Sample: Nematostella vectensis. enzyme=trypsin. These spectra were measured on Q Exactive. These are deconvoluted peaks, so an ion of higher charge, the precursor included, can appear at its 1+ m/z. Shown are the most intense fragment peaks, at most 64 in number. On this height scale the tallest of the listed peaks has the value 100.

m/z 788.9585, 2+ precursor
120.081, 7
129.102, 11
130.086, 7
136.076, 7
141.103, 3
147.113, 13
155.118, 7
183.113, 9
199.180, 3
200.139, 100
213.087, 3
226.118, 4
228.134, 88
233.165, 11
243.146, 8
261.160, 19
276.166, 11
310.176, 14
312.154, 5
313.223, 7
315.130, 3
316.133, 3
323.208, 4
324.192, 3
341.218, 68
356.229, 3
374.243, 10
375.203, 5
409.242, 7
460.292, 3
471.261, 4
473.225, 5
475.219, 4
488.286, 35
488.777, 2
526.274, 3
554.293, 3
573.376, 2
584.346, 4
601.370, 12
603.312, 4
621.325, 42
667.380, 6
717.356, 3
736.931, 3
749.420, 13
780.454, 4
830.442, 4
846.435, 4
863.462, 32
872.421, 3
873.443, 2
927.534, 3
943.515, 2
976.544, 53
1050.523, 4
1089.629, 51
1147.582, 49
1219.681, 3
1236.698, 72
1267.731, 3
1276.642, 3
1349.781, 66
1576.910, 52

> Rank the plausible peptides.
NILFIINKPDVYK (confidence 0.99)

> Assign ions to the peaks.
a_2 200.139
b_2 228.134
y_10 1236.698
b_3 341.218
y_11 1349.781
y_8 976.544
p 1576.910
y_9 1089.629
y_5 621.325
b_4 488.286
y_7 863.462
LF internal 261.160
y_2 310.176
y_6 749.420
y_1 147.113
b_5 601.370
y_1-H2O 129.102
LF-CO internal 233.165
ILF internal 374.243
NK internal 243.146
immonium F 120.081
immonium Y 136.076
y_1-NH3 130.086
a_3 313.223
y_3 409.242
PDV internal 312.154
y_5-H2O 603.312
y_7-NH3 846.435
b_3-H2O 323.208
b_4-NH3 471.261
b_5-NH3 584.346
PDVY internal 475.219
PD internal 213.087
a_4 460.292
b_11 1267.731
b_3-NH3 324.192
INK internal 356.229
y_10-NH3 1219.681
a_5 573.376
y_8++ 488.777

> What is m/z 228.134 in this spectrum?
At m/z 228.134: b_2, corresponding to the first 2 residues (NI), charge 1+.

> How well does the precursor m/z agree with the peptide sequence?
The theoretical m/z is 788.9585, which gives an error of 0.0 ppm.

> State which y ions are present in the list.
y1, y2, y3, y5, y6, y7, y8, y9, y10 and y11.